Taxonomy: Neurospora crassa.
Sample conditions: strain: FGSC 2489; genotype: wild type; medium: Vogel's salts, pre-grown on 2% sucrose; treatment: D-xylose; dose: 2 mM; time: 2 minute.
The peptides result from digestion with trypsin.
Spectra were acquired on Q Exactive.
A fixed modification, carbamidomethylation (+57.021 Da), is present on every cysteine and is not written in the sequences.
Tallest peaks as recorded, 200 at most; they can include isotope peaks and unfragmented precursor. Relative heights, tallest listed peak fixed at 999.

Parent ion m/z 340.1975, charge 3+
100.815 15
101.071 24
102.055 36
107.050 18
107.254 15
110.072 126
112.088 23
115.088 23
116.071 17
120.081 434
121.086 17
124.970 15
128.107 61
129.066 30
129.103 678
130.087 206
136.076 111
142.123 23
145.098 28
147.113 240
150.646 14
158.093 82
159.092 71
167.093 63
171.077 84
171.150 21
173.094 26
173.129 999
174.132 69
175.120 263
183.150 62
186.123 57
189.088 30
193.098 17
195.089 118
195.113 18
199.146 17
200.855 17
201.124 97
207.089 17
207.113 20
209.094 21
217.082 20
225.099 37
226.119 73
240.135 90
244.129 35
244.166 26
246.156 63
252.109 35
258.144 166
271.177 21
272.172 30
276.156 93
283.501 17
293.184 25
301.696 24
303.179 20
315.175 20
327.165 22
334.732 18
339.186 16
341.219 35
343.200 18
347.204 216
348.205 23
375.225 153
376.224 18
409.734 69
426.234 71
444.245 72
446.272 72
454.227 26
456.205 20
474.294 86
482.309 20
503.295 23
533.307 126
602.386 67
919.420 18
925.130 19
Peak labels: 102.055: immonium E, 129.103: y1-H2O, 130.087: y1-NH3, 147.113: y1, 173.129: a2, 174.132: a2 isotope, 201.124: b2, 258.144: y2-H2O, 276.156: y2, 293.184: y5-NH3++, 301.696: y5++, 343.200: int. DKV, 375.225: y3, 409.734: y7++, 444.245: int. TDKV, 474.294: y4, 602.386: y5
Call: SLTDKVVEK (99%)
Modified residues: none
Calculated mass: 1017.5706 Da
Precursor error: +0.0 ppm
Intensity explained: 49%
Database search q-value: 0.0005
Source protein: Hydroxymethylglutaryl-CoA synthase (NCU03922, Q1K5Z3)
Organism: Neurospora crassa
Precursor neutral mass: 1017.571 Da